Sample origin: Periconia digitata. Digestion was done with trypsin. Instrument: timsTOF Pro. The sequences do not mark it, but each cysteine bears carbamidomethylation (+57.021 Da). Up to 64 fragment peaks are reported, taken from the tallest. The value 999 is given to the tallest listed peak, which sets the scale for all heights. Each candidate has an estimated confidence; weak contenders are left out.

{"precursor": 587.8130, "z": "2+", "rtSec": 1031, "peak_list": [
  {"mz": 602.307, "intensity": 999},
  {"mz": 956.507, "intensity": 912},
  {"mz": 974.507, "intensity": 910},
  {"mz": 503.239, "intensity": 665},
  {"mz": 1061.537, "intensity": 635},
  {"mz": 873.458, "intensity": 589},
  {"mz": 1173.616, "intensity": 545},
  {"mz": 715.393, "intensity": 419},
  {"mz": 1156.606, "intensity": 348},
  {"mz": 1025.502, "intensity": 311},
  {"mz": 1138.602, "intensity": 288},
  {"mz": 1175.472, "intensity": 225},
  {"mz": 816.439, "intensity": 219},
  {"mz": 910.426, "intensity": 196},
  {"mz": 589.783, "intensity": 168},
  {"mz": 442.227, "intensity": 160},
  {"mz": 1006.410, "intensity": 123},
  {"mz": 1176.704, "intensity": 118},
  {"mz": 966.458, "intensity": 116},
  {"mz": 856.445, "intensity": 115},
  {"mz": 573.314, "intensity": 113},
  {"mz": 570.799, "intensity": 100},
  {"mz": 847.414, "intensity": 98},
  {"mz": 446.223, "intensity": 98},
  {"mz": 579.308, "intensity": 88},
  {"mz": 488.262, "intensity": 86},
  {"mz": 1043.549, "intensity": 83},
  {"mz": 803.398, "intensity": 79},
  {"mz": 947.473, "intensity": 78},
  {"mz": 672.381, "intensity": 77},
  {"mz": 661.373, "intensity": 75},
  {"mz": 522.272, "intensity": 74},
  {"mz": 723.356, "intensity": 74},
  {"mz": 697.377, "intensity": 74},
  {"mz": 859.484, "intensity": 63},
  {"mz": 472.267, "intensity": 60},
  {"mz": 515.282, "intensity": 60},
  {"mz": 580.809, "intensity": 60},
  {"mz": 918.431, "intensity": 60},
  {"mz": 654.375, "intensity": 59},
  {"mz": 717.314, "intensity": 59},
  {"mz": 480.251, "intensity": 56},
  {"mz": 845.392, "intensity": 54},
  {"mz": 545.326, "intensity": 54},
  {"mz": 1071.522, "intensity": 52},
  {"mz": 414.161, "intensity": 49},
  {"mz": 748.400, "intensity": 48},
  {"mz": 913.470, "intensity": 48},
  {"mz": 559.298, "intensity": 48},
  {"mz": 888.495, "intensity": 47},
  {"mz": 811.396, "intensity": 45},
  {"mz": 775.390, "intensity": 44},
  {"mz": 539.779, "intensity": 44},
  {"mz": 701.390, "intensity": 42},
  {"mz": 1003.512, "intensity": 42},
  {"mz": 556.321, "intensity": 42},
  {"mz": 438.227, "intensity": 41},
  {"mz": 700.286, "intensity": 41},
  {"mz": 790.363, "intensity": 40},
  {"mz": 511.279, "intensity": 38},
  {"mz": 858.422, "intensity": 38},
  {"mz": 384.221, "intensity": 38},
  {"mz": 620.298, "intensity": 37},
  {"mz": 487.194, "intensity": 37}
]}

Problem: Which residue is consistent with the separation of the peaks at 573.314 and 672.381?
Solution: The distance between the peaks is 99.067, which fits the residue mass of valine (V), 99.068.

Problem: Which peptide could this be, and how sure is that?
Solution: LSTGTIVGPDSK - very high

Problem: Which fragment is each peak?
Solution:
442.227 b5-H2O
446.223 y4
503.239 y5
522.272 y11-H2O^2
545.326 a6
573.314 b6
579.308 prec-NH3^2
602.307 y6
654.375 b7-H2O
672.381 b7
697.377 y7-H2O
715.393 y7
816.439 y8
856.445 y9-NH3
873.458 y9
956.507 y10-H2O
974.507 y10
1061.537 y11

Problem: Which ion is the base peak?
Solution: The ion observed at m/z 602.307 is y6. It represents the last 6 residues (VGPDSK), charge 1+.

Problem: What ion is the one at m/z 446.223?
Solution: Assignment for m/z 446.223: y4, i.e. the last 4 residues (PDSK), charge 1+.

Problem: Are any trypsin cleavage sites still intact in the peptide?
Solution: No missed sites.

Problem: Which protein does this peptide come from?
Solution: Uncharacterized protein (PDIGIT_LOCUS11679, A0A9W4UNI7), residues 92 to 103.